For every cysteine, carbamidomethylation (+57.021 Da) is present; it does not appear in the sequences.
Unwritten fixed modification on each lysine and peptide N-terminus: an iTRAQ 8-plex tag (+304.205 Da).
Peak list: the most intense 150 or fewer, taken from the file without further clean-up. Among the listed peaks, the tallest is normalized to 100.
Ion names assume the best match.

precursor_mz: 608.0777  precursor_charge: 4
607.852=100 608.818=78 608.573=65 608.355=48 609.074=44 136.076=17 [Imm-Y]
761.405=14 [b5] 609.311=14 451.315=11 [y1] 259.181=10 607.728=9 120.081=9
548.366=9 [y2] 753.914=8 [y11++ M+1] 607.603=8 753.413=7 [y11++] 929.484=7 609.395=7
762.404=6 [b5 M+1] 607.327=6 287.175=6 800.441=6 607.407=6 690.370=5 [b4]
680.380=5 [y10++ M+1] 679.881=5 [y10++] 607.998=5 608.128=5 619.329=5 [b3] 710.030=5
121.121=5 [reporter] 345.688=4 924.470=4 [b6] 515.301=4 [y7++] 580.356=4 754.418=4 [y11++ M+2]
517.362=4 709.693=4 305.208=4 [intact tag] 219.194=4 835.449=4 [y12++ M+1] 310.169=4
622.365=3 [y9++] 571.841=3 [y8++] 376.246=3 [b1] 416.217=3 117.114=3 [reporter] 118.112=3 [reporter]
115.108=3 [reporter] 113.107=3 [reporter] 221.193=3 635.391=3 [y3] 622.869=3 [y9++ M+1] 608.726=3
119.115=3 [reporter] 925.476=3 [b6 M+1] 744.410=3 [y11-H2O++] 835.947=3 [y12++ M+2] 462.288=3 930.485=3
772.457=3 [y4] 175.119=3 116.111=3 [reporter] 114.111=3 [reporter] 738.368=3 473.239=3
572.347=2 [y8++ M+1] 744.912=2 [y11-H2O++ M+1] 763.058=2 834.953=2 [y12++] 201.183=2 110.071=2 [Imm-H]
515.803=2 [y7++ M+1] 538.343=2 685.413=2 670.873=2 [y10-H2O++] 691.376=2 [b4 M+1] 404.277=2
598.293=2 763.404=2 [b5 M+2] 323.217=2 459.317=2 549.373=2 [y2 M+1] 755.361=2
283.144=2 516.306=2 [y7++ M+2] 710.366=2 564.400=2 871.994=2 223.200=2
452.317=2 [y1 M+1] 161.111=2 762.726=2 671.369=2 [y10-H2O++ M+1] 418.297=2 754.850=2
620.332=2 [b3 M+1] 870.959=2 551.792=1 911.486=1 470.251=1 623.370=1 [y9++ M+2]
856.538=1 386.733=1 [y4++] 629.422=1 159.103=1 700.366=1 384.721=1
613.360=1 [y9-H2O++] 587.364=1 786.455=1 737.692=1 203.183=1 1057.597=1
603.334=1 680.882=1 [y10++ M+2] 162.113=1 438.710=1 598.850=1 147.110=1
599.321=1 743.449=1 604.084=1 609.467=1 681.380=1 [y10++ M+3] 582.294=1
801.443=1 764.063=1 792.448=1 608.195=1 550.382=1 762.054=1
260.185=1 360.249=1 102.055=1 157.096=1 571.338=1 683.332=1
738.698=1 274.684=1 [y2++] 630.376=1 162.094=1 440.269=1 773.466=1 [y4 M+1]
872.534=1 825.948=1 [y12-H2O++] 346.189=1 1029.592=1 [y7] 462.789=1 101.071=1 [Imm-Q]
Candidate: AQDAAYFDTLGTVHSPK, probability 99%
Chemical formula: C95[13C]14H169N27[15N]2O33; Monoisotopic mass: 2428.2848 Da; Error: -1.3 ppm; Intensity explained: 26%; Bonds covered: 13 of 16; Order not shown by the fragments: Q2-D3, G11-V13

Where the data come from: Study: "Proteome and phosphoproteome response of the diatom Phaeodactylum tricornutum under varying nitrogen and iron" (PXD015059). The sample originates from Phaeodactylum tricornutum. Digestion of the proteins employed trypsin. The measurements were made on LTQ Orbitrap Velos.